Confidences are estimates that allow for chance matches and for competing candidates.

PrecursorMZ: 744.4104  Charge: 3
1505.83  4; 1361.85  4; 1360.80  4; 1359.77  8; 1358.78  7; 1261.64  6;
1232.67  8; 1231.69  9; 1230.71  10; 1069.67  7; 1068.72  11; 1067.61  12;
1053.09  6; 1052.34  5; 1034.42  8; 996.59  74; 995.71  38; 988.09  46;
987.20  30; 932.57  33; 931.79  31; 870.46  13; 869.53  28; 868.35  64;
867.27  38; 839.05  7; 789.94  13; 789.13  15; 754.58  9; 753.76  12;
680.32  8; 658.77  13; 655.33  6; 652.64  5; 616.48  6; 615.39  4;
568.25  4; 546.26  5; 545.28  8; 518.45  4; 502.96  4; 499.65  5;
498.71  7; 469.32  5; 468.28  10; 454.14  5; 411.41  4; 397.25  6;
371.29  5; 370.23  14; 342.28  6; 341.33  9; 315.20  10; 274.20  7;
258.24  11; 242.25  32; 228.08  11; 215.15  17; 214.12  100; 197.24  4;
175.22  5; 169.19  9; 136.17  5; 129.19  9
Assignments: {"129.19": "b1", "136.17": "immonium Y", "175.22": "y1", "214.12": "a2", "242.25": "b2", "274.20": "y2", "370.23": "b3", "498.71": "y9++", "502.96": "y13+++", "545.28": "y5", "655.33": "b6", "680.32": "y12++", "753.76": "y13++", "789.13": "y14++", "867.27": "y16++", "868.35": "y8", "869.53": "y8 isotope", "931.79": "y17++", "995.71": "y18++", "996.59": "y9", "1052.34": "y19++", "1067.61": "y10", "1068.72": "y10 isotope", "1230.71": "y11", "1358.78": "y12", "1505.83": "y13"}
Top hit: [+57.0215]-ALQEGVAFQYAKPLLAAEVR
ID confidence: 0.85
Molecular formula: C102H163N27O29 | Intensity explained: 60% | Bonds covered: 14 of 19 | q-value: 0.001 | Measured neutral mass: 2230.209 Da | Order not fixed by the main ion series: G5-V6, P13-L15, A16-E18

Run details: The sample comes from Danio rerio. Conditions of this sample: material: extracellular vesicles. The digestion used trypsin. The spectra come from LTQ Orbitrap, and fragmentation was by HCD. Fragment m/z values are accurate only to about 0.5.